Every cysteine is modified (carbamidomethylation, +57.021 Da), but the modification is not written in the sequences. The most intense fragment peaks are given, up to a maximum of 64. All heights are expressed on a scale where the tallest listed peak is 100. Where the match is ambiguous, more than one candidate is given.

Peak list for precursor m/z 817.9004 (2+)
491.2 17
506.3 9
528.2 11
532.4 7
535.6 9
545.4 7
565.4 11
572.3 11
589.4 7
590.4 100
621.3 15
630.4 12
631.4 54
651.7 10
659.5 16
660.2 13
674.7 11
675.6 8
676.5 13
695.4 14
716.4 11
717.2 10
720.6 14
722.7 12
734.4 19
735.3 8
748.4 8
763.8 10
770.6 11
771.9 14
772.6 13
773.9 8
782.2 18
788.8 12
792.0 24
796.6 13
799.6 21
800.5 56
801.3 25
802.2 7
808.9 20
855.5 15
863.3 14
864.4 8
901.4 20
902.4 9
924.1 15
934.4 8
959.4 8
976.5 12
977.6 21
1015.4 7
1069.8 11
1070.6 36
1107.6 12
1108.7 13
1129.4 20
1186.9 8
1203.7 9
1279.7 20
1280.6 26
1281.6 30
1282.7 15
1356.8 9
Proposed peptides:
* DLDALMLELDGTSNK (99%)
Mods: none
Molecular formula: C68H115N17O27S
Calculated mass: 1633.7869 Da
Bonds covered: 6 of 14
Order not fixed by the main ion series: D1-L5, G11-K15
Peak identities:
506.3  y5
528.2  b5
545.4  y10-H2O++
621.3  y6
659.5  b6
734.4  y7
735.3  y7 isotope
808.9  precursor-H2O++
863.3  y8
864.4  y8 isotope
901.4  b8
902.4  b8 isotope
959.4  y9-NH3
976.5  y9
1107.6  y10
1129.4  b10

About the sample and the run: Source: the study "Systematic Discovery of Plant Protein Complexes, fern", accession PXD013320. Organism of origin: Ceratopteris richardii. Conditions of this sample: run type: fraction series; material: frond extract; extract: native extract, size exclusion chromatography. Enzymatic digestion was performed using trypsin. Instrument used: Orbitrap Fusion. The fragment scans are low resolution (about ±0.5 m/z).